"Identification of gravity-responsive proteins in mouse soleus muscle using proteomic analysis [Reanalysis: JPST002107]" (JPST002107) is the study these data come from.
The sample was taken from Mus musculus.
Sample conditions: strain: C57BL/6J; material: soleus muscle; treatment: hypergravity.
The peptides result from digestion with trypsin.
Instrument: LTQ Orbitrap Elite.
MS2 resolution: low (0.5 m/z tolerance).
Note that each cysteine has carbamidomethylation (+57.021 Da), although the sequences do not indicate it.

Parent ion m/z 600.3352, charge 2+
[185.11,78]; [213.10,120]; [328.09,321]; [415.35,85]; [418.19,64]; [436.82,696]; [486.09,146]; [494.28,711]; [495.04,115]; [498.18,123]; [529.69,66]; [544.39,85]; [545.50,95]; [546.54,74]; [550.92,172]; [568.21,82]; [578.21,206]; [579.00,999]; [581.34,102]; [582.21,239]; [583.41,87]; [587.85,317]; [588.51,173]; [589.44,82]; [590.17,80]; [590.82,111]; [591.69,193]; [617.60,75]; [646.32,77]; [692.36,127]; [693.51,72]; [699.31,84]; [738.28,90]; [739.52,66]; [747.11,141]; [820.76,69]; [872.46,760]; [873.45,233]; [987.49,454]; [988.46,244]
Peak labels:
418.19 → y4
646.32 → y6 +GK[Carbamyl]
872.46 → y8 +PE
436.82 → y8++
987.49 → y9 +D
494.28 → y9++
550.92 → y10++ +L
213.10 → b2 +VL
328.09 → b3 +D
185.11 → a2
873.45 → y8 isotope
988.46 → y9 isotope
Suggested sequence: VLDPEGK[Carbamyl]GTIK
ID confidence: 75%
Also possible: VLDPEGKGTIK[Carbamyl], 5%